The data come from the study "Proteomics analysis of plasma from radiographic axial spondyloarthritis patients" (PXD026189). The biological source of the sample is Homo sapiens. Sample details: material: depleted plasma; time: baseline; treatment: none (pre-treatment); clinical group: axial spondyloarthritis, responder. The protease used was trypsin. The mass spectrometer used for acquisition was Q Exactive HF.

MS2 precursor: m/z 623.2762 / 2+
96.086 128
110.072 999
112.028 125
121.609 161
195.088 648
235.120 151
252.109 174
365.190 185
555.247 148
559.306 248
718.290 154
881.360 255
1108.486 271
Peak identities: 718.290 is y5 | 881.360 is y6 +Y | 1108.486 is y9 +GGL | 195.088 is b2 +HG | 252.109 is b3 +G | 365.190 is b4 +L | 110.072 is imm H
Likeliest peptide: HGGLYH[Oxidation]ENM[Oxidation]R, 70%